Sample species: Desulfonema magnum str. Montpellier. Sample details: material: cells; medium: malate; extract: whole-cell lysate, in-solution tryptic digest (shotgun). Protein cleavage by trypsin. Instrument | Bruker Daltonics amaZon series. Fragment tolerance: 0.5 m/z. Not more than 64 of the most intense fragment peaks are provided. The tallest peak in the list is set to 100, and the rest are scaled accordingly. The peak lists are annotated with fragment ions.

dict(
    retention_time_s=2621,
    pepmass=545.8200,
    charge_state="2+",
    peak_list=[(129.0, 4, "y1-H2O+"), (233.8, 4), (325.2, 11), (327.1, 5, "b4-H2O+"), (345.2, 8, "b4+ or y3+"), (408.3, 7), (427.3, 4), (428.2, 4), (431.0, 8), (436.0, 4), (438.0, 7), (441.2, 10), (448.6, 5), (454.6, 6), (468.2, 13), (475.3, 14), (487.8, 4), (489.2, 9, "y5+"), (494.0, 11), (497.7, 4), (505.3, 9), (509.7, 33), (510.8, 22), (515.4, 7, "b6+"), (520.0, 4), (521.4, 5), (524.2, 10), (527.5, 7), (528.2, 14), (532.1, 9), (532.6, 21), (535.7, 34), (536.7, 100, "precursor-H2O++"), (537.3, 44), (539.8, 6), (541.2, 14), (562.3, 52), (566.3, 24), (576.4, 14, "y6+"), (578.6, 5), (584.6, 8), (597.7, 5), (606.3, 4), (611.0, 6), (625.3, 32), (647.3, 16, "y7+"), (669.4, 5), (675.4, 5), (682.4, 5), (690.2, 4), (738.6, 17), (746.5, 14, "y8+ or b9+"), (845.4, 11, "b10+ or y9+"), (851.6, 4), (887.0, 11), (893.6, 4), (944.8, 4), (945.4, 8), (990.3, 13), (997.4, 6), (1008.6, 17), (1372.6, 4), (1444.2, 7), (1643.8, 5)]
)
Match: TGSVVASGSVVK, 99%
Error: +20.6 ppm; Matched intensity: 24%; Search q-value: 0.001; Species: Desulfonema magnum; Order not fixed by the main ion series: T1-V5, G8-K12